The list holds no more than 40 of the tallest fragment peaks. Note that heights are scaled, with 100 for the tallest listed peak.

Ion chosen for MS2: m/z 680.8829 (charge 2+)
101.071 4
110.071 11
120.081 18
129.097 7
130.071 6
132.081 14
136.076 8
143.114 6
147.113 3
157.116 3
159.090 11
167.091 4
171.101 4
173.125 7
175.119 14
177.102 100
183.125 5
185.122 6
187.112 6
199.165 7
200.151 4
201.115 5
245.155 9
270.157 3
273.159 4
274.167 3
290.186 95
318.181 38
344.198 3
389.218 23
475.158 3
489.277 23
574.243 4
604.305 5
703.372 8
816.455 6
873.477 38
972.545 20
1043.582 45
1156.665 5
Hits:
1. [+57.0215]-FLAVGLVDNTVR	0.80
Measured neutral mass: 1359.751 Da
Fragment assignments:
| m/z | ion |
|---|---|
| 120.081 | imm. F |
| 175.119 | y1 |
| 177.102 | a1 |
| 290.186 | a2 |
| 318.181 | b2 |
| 389.218 | b3 |
| 489.277 | y4 |
| 604.305 | y5 |
| 703.372 | y6 |
| 816.455 | y7 |
| 873.477 | y8 |
| 972.545 | y9 |
| 1043.582 | y10 |
| 1156.665 | y11 |

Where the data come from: organism=Homo sapiens. The sample: strain: U2OS; material: cells; genotype: stable expression of 3xFlag-tagged C3orf33; treatment: anti-Flag affinity purification; medium: DMEM high glucose with 10% FBS; extract: anti-Flag bead eluate (3xFlag peptide competition). The digestion used trypsin. Tandem mass spectra were obtained on Q Exactive.